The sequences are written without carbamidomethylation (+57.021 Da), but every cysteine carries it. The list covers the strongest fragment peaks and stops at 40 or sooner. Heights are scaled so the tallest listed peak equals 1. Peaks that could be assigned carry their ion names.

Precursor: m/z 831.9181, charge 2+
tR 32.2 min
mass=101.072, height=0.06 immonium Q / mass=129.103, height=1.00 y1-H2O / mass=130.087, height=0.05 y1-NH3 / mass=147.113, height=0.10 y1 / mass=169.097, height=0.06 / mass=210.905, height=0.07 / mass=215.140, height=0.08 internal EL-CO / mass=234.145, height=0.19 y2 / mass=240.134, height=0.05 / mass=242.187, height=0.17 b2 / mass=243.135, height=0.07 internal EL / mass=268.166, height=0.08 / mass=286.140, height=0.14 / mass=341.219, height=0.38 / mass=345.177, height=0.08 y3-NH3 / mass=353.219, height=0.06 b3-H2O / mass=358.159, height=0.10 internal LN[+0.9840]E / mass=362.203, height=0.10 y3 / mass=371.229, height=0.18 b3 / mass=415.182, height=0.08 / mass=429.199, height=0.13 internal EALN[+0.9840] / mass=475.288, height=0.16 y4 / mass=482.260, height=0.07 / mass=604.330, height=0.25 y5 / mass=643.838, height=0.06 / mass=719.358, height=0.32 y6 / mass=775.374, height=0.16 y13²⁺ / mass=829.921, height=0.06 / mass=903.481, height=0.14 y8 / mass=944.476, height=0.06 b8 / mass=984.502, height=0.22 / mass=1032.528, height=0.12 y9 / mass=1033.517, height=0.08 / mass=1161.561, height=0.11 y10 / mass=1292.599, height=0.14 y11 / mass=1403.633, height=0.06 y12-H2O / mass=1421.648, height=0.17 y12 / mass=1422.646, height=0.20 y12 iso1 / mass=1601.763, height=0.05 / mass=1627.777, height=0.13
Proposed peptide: IKEMEEALN[+0.9840]ELQSK
Confidence: secure, 99%
Runners-up: none
Theoretical neutral mass: 1661.8182 Da
Matched intensity: 74%
Order taken from the database: A7-L8

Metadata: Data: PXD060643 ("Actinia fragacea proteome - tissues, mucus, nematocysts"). Material from Actinia fragacea was analysed. Sample conditions: extract: SDT buffer protein extract, trypsin digest. Proteolysis was carried out with trypsin. MS instrument: Q Exactive HF | fragmentation: HCD.